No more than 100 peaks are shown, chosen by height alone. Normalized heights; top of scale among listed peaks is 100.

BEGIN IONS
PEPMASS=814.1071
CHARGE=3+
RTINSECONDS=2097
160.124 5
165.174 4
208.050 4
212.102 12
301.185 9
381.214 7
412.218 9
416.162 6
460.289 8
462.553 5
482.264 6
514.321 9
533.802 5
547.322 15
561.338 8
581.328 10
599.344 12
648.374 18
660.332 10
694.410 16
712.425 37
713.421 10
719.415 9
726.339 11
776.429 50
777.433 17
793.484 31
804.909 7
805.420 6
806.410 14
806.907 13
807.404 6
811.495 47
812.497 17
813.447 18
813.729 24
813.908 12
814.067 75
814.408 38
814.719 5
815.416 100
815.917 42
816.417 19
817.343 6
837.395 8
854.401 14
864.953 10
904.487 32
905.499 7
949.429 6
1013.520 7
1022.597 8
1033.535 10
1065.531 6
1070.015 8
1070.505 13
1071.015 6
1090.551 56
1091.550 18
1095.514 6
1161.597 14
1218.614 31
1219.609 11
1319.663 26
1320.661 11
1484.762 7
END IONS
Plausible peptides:
1. PTVTTVLVPNVTGAGEQGATSALTR (99%)
Modified residues: none
Chemical formula: C104H178N30O37
Precursor mass error: +1.0 ppm
Explained intensity: 53%
Bonds covered: 15 of 24
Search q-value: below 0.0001
Protein: non-specific serine/threonine protein kinase (pknB1, A0A0D8FTE6)
Residues: 368-392
Ions assigned:
ion	m/z
y4	460.289
y5	547.322
y6	648.374
y7	719.415
y8	776.429
y9	904.487
y10	1033.535
y11	1090.551
y12	1161.597
y13	1218.614
y14	1319.663
y14++	660.332
y18++	864.953
b6	599.344
b7	712.425
b8	811.495
b10	1022.597
y17-H2O++	806.410
b4-H2O	381.214
b5-H2O	482.264
b6-H2O	581.328
b7-H2O	694.410
b8-H2O	793.484
internal PN	212.102
y8 isotope	777.433
y17-H2O++ isotope	806.907
y17-H2O++ 2nd isotope	807.404
b8 isotope	812.497
y11 isotope	1091.550
y13 isotope	1219.609
y14 isotope	1320.661

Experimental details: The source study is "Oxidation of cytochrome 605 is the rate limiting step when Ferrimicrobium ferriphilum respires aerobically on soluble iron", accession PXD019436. Taxon: Ferrimicrobium acidiphilum DSM 19497. Sample details: strain: DSM 19497; material: cells. Digestion protease: trypsin. Spectra were acquired by HCD fragmentation; the instrument was Orbitrap Fusion.